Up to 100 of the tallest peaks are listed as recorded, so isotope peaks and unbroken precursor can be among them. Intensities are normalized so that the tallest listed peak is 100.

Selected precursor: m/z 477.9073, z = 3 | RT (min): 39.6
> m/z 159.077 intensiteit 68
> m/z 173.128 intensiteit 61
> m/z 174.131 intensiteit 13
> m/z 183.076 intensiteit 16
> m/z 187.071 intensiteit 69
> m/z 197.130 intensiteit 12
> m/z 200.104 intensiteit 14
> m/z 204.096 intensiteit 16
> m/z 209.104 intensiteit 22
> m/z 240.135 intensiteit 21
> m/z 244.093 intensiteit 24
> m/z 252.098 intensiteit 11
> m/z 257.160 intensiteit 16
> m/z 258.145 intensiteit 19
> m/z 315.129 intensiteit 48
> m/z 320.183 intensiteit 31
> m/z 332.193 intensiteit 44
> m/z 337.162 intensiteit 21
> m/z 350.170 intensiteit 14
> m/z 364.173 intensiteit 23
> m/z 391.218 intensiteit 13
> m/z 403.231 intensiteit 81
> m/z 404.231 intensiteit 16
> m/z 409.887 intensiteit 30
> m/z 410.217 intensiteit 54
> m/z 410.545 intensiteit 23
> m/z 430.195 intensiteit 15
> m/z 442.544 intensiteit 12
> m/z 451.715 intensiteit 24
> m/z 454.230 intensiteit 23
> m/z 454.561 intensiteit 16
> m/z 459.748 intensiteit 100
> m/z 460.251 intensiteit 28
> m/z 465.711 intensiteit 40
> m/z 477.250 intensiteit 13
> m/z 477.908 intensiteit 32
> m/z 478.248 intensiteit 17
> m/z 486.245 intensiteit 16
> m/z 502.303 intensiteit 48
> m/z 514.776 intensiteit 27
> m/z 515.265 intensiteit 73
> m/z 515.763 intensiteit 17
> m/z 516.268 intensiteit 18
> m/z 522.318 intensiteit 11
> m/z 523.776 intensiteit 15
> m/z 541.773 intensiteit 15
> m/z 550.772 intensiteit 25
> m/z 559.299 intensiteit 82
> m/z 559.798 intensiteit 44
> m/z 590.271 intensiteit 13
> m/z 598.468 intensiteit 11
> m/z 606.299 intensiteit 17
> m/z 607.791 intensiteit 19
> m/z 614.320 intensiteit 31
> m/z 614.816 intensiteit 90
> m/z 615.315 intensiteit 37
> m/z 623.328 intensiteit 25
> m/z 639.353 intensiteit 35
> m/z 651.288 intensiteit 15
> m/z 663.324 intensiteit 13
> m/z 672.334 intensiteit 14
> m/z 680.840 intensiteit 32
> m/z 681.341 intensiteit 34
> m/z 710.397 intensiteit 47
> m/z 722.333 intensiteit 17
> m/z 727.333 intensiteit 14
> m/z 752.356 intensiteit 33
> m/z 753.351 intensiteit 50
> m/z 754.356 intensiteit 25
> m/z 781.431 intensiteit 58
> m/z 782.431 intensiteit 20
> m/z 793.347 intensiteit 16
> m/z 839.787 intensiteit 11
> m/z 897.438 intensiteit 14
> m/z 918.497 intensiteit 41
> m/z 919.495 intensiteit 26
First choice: ADQAQHAAHVAGQK
Match probability: 99%
PTMs: none | Elemental formula: C59H94N22O20 | Theoretical neutral mass: 1430.7015 Da | Mass error: -1.0 ppm | Share of listed intensity explained: 69% | Bond coverage: 11 of 13 | From protein: LEA5 (RvY_18026-1, A0A1D1W653) | Location: 525-538 | Taxon: Ramazzottius varieornatus | Measured neutral mass: 1430.700 Da | Peptide ends: one end was not made by the enzyme | Residues the ladder does not order: G12-K14
Marked peaks: y9(2+) at 459.75; y12-NH3(2+) at 614.82; y11(2+) at 559.30; y4 at 403.23; y10-NH3(2+) at 515.27; b2 at 187.07; a2 at 159.08; y8 at 781.43; y5 at 502.30; b3 at 315.13; y7 at 710.40; y3 at 332.19; y11(2+) isotope at 559.80; y9 at 918.50; b9(2+) at 465.71; y12-NH3(2+) isotope at 615.32; y6 at 639.35; y13(2+) isotope at 681.34; precursor(3+) at 477.91; y13(2+) at 680.84; y6(2+) at 320.18; y9(2+) isotope at 460.25; y9 isotope at 919.50; y12(2+) at 623.33; b11(2+) at 550.77; internal DQ at 244.09; y13(3+) at 454.23; internal HA at 209.10; internal AQH at 337.16; y8 isotope at 782.43; y2-NH3 at 258.15; y10-NH3(2+) 2nd isotope at 516.27; y10-NH3(2+) isotope at 515.76; b7 at 722.33; y4 isotope at 404.23; y13(3+) isotope at 454.56; y2-H2O at 257.16; b8 at 793.35; y10(2+) at 523.78; b6 at 651.29; internal QA at 200.10; y13-NH3(2+) at 672.33; y8(2+) at 391.22

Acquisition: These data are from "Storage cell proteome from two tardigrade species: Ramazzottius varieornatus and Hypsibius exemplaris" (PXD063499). Species in the dataset: Ramazzottius varieornatus and Hypsibius exemplaris. Conditions of this sample: material: storage cells; treatment: starved 48 h. The protein sample was treated with trypsin for digestion. The fragmentation method was HCD, and the measurements were made on Orbitrap Exploris 480.